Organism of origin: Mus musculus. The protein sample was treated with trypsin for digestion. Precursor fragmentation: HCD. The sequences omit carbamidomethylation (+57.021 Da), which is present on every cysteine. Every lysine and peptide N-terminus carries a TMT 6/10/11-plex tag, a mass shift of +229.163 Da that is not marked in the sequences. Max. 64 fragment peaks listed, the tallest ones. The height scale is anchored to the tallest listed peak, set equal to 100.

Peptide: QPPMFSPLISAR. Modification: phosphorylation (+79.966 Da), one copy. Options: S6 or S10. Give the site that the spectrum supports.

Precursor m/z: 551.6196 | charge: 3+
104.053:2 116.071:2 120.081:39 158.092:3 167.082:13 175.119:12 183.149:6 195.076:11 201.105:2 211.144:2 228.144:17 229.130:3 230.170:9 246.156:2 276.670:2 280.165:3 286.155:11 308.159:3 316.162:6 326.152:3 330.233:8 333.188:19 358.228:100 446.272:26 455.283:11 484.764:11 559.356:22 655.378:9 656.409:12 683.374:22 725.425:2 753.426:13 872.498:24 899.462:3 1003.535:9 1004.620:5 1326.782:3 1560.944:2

The fragment evidence, y3 at 333.188, y4 at 446.272 and y5 at 559.356, agrees with S6 but not with S10. The modification is placed on S6, which gives QPPMFS(ph)PLISAR.

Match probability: 99%
Interpreted peaks:
mz,ion
358.228,b1
120.081,Imm-F
446.272,y4
872.498,y8-H3PO4
559.356,y5
683.374,b4
333.188,y3
228.144,y2-H2O
175.119,y1
656.409,y6
455.283,b2
1003.535,y9-H3PO4
230.170,intact tag
655.378,a4
330.233,a1
183.149,PL-CO internal
316.162,y3-NH3
899.462,b6-H3PO4
229.130,y2-NH3
158.092,y1-NH3
326.152,PPM internal
104.053,Imm-M
725.425,y7-H3PO4
211.144,PL internal
246.156,y2